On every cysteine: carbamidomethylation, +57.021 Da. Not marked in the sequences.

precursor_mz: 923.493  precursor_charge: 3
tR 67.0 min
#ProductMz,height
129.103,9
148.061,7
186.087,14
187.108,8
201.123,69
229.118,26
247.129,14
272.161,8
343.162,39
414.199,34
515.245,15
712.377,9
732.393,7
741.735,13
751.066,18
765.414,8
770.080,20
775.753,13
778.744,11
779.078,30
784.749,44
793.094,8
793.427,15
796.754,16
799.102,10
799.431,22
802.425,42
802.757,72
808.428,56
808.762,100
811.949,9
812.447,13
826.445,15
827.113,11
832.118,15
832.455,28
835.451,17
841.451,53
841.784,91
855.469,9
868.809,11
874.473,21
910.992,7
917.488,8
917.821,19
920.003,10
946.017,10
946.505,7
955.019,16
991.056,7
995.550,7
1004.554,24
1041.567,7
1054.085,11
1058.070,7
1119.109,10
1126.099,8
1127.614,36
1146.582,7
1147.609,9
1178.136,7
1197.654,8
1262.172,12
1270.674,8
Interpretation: DINATPKEGRVIEAKSVFTGHTAVVE
Confidence: 90%
Modified residues: none
Matched intensity: 30%
Backbone bonds with an ion: 10 of 25
Protein: Probable histone-binding protein Caf1 (LOC113509042, A0A7E5X604)
Location: 208-233
Organism: Trichoplusia ni
Order taken from the database: D1-I2, P6-E13, A14-K15, V17-H21, T22-V24
Identified fragments: y1 = 148.06 | y2 = 247.13 | y11 = 1146.58 | y21++ = 1127.61 | y22++ = 1178.14 | y24++ = 1270.67 | b2 = 229.12 | b3 = 343.16 | b4 = 414.20 | b5 = 515.25 | b13++ = 712.38 | b15++ = 811.95 | b16++ = 855.47 | b21++ = 1126.10 | y16-NH3++ = 835.45 | y21-NH3++ = 1119.11 | y24-NH3++ = 1262.17 | a2 = 201.12 | prec-H2O+++ = 917.49 | prec-NH3+++ = 917.82 | internal-TAV = 272.16 | b15++ isotope = 812.45

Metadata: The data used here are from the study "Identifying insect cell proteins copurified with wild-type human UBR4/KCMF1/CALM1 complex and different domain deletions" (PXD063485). Material from Trichoplusia ni was analysed. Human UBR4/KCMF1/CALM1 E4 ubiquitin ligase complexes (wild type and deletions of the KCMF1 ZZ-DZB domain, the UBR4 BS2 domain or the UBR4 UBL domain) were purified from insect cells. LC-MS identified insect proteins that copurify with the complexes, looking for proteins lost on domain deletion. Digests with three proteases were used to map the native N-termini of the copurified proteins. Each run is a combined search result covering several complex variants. The proteins had been digested by Asp-N. Peptides were fragmented with HCD and the spectra were recorded on Orbitrap Exploris 480.